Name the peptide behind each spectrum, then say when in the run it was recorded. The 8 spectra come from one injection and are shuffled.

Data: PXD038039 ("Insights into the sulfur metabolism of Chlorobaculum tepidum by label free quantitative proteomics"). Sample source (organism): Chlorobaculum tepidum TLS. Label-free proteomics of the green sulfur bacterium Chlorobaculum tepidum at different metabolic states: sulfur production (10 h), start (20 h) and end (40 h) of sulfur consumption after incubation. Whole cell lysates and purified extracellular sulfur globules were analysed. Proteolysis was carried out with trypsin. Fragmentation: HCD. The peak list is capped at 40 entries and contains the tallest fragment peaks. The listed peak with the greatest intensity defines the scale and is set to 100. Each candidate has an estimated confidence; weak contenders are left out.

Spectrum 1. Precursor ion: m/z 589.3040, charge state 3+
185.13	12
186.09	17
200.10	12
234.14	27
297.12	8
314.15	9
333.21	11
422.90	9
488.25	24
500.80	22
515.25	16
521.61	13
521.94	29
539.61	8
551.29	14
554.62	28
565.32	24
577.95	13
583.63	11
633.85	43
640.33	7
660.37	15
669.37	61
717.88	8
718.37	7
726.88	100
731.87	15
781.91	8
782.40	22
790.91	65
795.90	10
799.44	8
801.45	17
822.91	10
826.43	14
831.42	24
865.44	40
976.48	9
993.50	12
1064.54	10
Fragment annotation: y6 660.37, y9^2 +AIR 500.80, y10^2 +E 565.32, y11^2 +H 633.85, y12^2 +A 669.37, y13^2 +D 726.88, y14^2 +Q 790.91, y15^2 +A 826.43, y15^3 551.29, b2 +NA 186.09, b3 +Q 314.15, y7-NH3 799.44, y13-H2O^2 717.88, y13-NH3^2 718.37, y14-H2O^2 781.91, y14-NH3^2 782.40, b3-NH3 297.12, parent-NH3^3 583.63, internal-AQ 200.10
Peptide matches:
1. NAQDAHEAIRPTSVTR, confident
Likely co-fragmented peptide: IAQGM(+15.99)NTLVSK/2 at m/z 589.32, with b2 185.13, y2 234.14, y3 333.21, y8 865.44, y9 993.50, y10 1064.54
tR = 53.0 min

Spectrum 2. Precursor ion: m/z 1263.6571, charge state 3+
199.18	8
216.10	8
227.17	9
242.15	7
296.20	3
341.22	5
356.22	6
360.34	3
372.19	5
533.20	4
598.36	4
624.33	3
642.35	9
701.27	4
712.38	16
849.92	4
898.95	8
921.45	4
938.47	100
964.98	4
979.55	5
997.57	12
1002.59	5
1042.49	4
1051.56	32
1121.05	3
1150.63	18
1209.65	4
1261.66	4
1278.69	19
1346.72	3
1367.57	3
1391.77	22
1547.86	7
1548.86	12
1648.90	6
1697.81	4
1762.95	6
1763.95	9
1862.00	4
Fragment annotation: y6 712.38, y8 +PE 938.47, y9 +I 1051.56, y10 +V 1150.63, y11 +Q 1278.69, y12 +L 1391.77, y14 +GV 1547.86, y15 +T 1648.90, y16 +N 1762.95, b2 +II 227.17, b3 +E 356.22, b6 +AQS 642.35, b9 +LKN 997.57, b11 +PD 1209.65, b17^2 898.95, y8-NH3 921.45, y11-NH3 1261.66, b6-H2O 624.33, b9-H2O 979.55, a2 199.18, internal-QS 216.10, internal-LQ 242.15, internal-VLQ 341.22, internal-SGQV 372.19, y14 isotope 1548.86, y16 isotope 1763.95
Peptide matches:
1. IIEAQSLKNPDSESGQVMVNTGVLQVIPEGYGFLR, confident
tR = 171.9 min

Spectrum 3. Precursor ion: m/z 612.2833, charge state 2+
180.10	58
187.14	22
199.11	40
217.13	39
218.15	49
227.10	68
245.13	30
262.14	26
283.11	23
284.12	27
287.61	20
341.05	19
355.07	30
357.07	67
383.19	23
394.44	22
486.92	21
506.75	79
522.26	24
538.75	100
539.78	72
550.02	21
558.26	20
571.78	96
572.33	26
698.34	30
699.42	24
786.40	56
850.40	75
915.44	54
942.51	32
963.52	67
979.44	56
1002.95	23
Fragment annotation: y2 +DK 262.14, y4 +LM(+15.99) 522.26, y7 +AQE 850.40, y8 +E 979.44, y9^2 +P 538.75, b2 +FP 245.13, y7-CH4SO 786.40, y8-CH4SO 915.44, y9-CH4SO^2 506.75, a2 217.13
Peptide matches:
1. FPEAQELM(+15.99)DK, confident
tR = 75.4 min

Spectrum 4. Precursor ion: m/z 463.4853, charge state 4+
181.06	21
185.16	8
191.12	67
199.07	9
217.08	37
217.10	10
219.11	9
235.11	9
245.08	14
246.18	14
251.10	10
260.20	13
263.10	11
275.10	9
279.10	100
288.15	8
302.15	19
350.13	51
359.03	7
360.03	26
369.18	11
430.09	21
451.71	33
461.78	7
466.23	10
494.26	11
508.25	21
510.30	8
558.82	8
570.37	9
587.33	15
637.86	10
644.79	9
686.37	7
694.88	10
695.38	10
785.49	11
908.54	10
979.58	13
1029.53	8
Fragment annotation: y2 +VK 246.18, y7 908.54, y8 +A 979.58, y9^2 +H 558.82, y10^2 +G 587.33, y11^2 +T 637.86, y12^2 +N 694.88, b2 +AF 219.11, y12-NH3^2 686.37, a2 191.12, y12^2 isotope 695.38
Peptide matches:
1. AFDENTGHAFRPYVVK, confident
tR = 99.4 min

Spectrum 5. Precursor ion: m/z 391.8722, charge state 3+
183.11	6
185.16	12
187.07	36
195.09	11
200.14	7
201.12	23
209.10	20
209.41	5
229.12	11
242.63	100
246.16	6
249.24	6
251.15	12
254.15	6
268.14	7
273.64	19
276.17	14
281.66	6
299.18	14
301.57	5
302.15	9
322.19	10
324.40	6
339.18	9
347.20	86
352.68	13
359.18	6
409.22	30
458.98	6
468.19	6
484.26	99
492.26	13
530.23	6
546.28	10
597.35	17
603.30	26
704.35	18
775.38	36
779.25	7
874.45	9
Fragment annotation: y2 +AR 246.16, y3 +Y 409.22, y4 +H 546.28, y4^2 273.64, y5 +G 603.30, y5^2 302.15, y6 +T 704.35, y6^2 352.68, y7 +A 775.38, y8 +V 874.45, b2 +AD 187.07
Peptide matches:
1. ADLVATGHYAR, confident
tR = 57.9 min

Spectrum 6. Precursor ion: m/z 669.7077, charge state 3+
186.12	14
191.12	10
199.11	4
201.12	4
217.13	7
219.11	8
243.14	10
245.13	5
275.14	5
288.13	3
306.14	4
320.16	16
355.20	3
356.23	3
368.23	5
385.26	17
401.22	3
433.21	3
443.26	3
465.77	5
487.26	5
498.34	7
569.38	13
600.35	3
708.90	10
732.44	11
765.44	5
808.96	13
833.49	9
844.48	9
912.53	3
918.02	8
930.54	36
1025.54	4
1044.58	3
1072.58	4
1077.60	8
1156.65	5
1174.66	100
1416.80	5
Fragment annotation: y3 +PLR 385.26, y4 +I 498.34, y5 +A 569.38, y6 +Y 732.44, y7 +T 833.49, y8 +P 930.54, y8^2 465.77, y9 +F 1077.60, y10 +P 1174.66, y13 +GGK 1416.80, y13^2 708.90, y14^2 +L 765.44, y15^2 +S 808.96, y16^2 +A 844.48, y17^2 +F 918.02, b3 +TAF 320.16, y3-NH3 368.23, y8-H2O 912.53, y10-H2O 1156.65, internal-GK 186.12, internal-AF-CO 191.12, internal-PT 199.11, internal-SL 201.12, internal-PF-CO 217.13, internal-AF 219.11, internal-GGK 243.14, internal-PF 245.13, internal-FAS-H2O 288.13, internal-FAS 306.14, internal-LGGK 356.23, internal-PTYA 433.21
Peptide matches:
1. TAFASLGGKPFPTYAIPLR, confident
tR = 152.5 min

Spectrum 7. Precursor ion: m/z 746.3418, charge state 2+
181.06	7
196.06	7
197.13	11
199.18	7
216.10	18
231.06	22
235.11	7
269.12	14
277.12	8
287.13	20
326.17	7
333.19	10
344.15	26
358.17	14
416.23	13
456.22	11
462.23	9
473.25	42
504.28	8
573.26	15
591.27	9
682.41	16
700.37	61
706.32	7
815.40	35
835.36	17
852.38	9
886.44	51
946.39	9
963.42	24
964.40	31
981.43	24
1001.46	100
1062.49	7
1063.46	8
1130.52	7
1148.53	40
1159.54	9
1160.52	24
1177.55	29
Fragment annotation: y4 416.23, y5 +G 473.25, y8 +GGI 700.37, y9 +D 815.40, y10 +A 886.44, y11 +D 1001.46, y12 +F 1148.53, b2 +DD 231.06, b3 +L 344.15, y5-NH3 456.22, y12-H2O 1130.52
Peptide matches:
1. DDLFDADGGIGPGSR, confident
tR = 108.7 min

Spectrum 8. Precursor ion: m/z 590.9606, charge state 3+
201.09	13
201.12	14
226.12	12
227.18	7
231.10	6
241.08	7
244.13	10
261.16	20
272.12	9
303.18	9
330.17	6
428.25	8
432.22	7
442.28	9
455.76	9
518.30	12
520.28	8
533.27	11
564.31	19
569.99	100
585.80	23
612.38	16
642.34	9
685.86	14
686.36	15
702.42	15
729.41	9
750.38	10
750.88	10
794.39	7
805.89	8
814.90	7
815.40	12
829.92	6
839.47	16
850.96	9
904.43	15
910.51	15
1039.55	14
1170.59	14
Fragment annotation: y2 +NK 261.16, y5 +TGV 518.30, y7 +AL 702.42, y8 +H 839.47, y9 +A 910.51, y9^2 455.76, y10 +E 1039.55, y10^2 520.28, y11 +M 1170.59, y11^2 585.80, y12^2 +L 642.34, y13^2 +S 685.86, y14^2 +E 750.38, y15^2 +E 814.90, b3 +AAE 272.12, y15-H2O^2 805.89, a3 244.13, internal-ESL 330.17, y13^2 isotope 686.36, y14^2 isotope 750.88, y15^2 isotope 815.40
Peptide matches:
1. AAEESLMEAHALTGVNK, confident
tR = 93.6 min